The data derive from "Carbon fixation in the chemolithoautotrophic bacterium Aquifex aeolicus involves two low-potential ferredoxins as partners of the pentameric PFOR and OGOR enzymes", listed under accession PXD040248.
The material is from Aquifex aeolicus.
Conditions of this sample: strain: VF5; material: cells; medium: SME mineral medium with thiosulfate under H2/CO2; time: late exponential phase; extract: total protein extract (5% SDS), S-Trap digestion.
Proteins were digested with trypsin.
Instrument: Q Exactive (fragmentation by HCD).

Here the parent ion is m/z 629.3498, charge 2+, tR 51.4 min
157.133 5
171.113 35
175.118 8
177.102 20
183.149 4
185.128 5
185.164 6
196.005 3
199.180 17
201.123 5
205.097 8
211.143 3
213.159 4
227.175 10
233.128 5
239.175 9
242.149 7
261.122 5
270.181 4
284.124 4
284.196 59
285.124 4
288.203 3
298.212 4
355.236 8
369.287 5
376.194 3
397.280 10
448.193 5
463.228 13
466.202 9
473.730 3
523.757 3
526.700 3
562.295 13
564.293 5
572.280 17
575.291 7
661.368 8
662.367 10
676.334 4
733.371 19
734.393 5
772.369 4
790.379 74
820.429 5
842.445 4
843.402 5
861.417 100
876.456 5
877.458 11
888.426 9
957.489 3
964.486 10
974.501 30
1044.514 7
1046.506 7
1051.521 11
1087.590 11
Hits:
1. AVLIAGGTANNTR	99%
Chemical formula: C52H92N18O18
Mass error: +1.1 ppm
Bonds covered: 7 of 12
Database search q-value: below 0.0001
Protein match: Succinyl-CoA ligase beta subunit (sucC1, O67330)
Protein positions: 319-331
Taxon: Aquifex aeolicus
Peaks accounted for:
- 861.417: y9
- 790.379: y8
- 284.196: b3
- 171.113: b2
- 974.501: y10
- 199.180: internal LI-CO
- 1087.590: y11
- 397.280: b4
- 227.175: internal LI
- 175.118: y1
- 355.236: internal LIAG
- 575.291: y5
- 242.149: internal IAG
- 185.164: internal VL-CO
- 843.402: y9-H2O
- 157.133: internal IA-CO
- 185.128: internal IA
- 369.287: a4
- 676.334: y6
- 772.369: y8-H2O
- 213.159: internal VL
- 298.212: internal LIA